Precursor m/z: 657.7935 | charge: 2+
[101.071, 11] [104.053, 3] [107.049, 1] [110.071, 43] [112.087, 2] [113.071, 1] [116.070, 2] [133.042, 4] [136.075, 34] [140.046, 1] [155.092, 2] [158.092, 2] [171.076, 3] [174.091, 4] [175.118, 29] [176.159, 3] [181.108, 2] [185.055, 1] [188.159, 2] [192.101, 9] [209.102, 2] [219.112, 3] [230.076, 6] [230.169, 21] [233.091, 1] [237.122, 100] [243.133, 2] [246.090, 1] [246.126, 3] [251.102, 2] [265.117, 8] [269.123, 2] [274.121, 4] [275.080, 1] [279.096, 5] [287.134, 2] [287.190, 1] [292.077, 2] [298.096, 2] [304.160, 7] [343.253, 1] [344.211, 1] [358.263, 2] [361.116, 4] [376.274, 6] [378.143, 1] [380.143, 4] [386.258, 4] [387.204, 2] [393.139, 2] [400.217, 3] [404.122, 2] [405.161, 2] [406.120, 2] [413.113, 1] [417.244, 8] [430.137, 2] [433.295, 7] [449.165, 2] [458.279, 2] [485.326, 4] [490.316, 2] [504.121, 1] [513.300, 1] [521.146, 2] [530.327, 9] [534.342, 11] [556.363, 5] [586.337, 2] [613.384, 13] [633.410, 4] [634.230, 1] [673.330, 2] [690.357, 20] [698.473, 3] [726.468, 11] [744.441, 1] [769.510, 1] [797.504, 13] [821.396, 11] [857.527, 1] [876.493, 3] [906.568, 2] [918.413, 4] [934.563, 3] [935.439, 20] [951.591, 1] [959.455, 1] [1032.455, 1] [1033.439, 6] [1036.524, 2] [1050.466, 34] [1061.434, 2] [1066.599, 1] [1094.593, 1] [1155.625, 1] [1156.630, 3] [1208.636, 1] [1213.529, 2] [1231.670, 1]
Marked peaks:
104.053: immonium M
112.087: immonium R-17
133.042: immonium C(cam)
136.075: immonium Y
158.092: y1-17
175.118: y1
230.076: DN internal
237.122: a2
243.133: LE internal
246.090: NM internal
246.126: C[Carbamidomethyl]L-28 internal
251.102: YD-28 internal
265.117: b2
274.121: C[Carbamidomethyl]L internal
279.096: YD internal
287.134: y2-17
292.077: MC[Carbamidomethyl] internal
304.160: y2
361.116: DNM internal
380.143: b3
387.204: C[Carbamidomethyl]LL internal
393.139: YDN internal
400.217: y3-17
405.161: MC[Carbamidomethyl]L internal
406.120: NMC[Carbamidomethyl] internal
417.244: y3
513.300: y4-17
521.146: DNMC[Carbamidomethyl] internal
530.327: y4
673.330: y5-17
690.357: y5
821.396: y6
918.413: y7-17
935.439: y7
1032.455: y8-18
1033.439: y8-17
1050.466: y8
1213.529: y9
Suggested sequence: TYDNMC[Carbamidomethyl]LLER [confident]
Modified residues: carbamidomethylation on C6; Calculated mass: 1313.5744 Da; Mass error: -1.5 ppm; Bonds covered: 9 of 9; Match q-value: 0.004; From protein: Kazal-like domain-containing protein (NEMVEDRAFT_v1g113651, A7SCV8); Position in protein: 27-36; Organism: Nematostella vectensis; Neutral mass: 1313.572 Da

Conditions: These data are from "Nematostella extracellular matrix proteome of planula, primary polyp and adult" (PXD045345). Source species: Nematostella vectensis. Recorded for this sample: material: decellularized mesoglea (extracellular matrix). Enzyme used for proteolysis: trypsin. Mass spectrometer used: Q Exactive.